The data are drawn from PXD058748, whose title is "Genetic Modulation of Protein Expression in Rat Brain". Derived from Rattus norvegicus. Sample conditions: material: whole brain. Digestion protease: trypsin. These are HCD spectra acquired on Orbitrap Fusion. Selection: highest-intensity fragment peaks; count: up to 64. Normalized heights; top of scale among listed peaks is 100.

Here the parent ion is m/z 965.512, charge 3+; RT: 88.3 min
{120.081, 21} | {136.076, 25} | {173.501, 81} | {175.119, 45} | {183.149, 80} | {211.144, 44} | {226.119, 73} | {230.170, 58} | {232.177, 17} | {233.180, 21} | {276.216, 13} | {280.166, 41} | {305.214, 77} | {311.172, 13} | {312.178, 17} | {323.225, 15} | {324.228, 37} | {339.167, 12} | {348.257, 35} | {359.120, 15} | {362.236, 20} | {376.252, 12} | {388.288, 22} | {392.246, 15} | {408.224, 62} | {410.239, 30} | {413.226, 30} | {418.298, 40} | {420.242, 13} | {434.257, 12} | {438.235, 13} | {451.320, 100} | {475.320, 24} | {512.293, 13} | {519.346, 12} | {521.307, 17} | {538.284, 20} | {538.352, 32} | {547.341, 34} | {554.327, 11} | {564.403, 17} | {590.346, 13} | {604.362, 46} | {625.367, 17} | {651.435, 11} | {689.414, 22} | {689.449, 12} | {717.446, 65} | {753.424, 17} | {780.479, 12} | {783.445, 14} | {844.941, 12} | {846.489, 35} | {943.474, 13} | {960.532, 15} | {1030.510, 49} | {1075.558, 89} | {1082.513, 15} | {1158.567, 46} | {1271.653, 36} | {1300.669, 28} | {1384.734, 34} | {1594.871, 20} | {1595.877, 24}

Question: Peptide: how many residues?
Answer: It contains 23 residues.

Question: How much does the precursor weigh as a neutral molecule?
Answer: Taking the proton mass 1.00728 off the m/z and then multiplying by 3 gives 2893.514 Da.

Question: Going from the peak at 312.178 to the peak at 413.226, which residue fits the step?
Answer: Taking the difference yields 101.048, in agreement with threonine (T), residue mass 101.048.

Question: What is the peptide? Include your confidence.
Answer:
#1 (tmtpro)-LEGIENDPQPILLQSC(cam)TGLVTHR - 99%

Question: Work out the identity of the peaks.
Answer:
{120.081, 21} unknown | {136.076, 25} unknown | {173.501, 81} unknown | {175.119, 45} y1 | {183.149, 80} unknown | {211.144, 44} unknown | {226.119, 73} unknown | {230.170, 58} unknown | {232.177, 17} unknown | {233.180, 21} unknown | {276.216, 13} unknown | {280.166, 41} unknown | {305.214, 77} cleaved tag | {311.172, 13} unknown | {312.178, 17} y2 | {323.225, 15} unknown | {324.228, 37} int(PIL) | {339.167, 12} unknown | {348.257, 35} unknown | {359.120, 15} int(END) | {362.236, 20} unknown | {376.252, 12} unknown | {388.288, 22} unknown | {392.246, 15} unknown | {408.224, 62} unknown | {410.239, 30} unknown | {413.226, 30} y3 | {418.298, 40} b1 | {420.242, 13} unknown | {434.257, 12} unknown | {438.235, 13} unknown | {451.320, 100} unknown | {475.320, 24} unknown | {512.293, 13} y4 | {519.346, 12} a2 | {521.307, 17} unknown | {538.284, 20} unknown | {538.352, 32} unknown | {547.341, 34} b2 | {554.327, 11} unknown | {564.403, 17} unknown | {590.346, 13} unknown | {604.362, 46} b3 | {625.367, 17} unknown | {651.435, 11} unknown | {689.414, 22} unknown | {689.449, 12} a4 | {717.446, 65} b4 | {753.424, 17} unknown | {780.479, 12} unknown | {783.445, 14} y7 | {844.941, 12} unknown | {846.489, 35} b5 | {943.474, 13} y8 | {960.532, 15} b6 | {1030.510, 49} y9 | {1075.558, 89} b7 | {1082.513, 15} unknown | {1158.567, 46} y10 | {1271.653, 36} y11 | {1300.669, 28} b9 | {1384.734, 34} y12 | {1594.871, 20} y14 | {1595.877, 24} y14 iso1

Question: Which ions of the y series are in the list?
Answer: y1, y2, y3, y4, y7, y8, y9, y10, y11, y12 and y14.